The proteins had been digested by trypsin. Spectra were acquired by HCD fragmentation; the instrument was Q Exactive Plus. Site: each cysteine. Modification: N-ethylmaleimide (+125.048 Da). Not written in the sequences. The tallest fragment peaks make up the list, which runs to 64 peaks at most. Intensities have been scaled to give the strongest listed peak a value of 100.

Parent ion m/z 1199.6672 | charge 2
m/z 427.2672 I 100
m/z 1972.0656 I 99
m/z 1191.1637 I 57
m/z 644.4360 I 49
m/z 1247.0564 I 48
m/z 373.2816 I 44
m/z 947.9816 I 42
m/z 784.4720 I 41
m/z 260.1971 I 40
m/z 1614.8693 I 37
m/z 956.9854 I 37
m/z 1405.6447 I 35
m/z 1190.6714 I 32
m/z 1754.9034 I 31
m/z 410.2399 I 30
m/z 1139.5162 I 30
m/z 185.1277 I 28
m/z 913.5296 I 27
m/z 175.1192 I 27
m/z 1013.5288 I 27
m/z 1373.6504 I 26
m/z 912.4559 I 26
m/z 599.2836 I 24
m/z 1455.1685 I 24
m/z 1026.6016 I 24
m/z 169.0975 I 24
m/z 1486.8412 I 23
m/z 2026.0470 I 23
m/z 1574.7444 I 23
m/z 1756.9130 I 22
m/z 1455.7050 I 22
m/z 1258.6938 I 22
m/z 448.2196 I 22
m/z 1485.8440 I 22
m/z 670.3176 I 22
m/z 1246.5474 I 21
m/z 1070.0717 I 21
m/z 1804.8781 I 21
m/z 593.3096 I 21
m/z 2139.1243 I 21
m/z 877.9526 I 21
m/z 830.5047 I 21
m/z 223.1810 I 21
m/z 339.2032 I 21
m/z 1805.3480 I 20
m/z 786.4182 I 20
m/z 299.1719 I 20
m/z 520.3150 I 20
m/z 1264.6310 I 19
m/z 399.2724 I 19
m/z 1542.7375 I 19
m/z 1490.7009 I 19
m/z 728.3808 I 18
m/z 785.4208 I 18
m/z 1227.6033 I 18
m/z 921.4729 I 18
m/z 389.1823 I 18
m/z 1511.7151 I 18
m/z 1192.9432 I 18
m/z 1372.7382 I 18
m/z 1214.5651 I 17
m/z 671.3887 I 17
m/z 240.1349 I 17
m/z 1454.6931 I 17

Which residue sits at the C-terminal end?
K (lysine).

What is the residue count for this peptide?
Residues: 22.

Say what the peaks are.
{"260.1971": "y2", "373.2816": "y3", "644.4360": "y6", "830.5047": "y8", "1258.6938": "y12", "1372.7382": "y13", "1614.8693": "y15", "1972.0656": "y18", "427.2672": "b4", "671.3887": "b6", "784.4720": "b7", "1026.6016": "b9", "728.3808": "b13²⁺", "1754.9034": "b16", "877.9526": "b16²⁺", "921.4729": "b17²⁺", "956.9854": "b18²⁺", "2026.0470": "b19", "1013.5288": "b19²⁺", "2139.1243": "b20", "1070.0717": "b20²⁺", "169.0975": "b2-NH3", "410.2399": "b4-NH3", "912.4559": "b17-H2O²⁺", "947.9816": "b18-H2O²⁺", "399.2724": "a4", "1190.6714": "prec-H2O²⁺", "1191.1637": "prec-NH3²⁺", "185.1277": "int. IA", "299.1719": "int. GQL", "339.2032": "int. QLP"}

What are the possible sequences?
KGQLPFIELNGEEIADSAIIIK
Confidence in the match: firm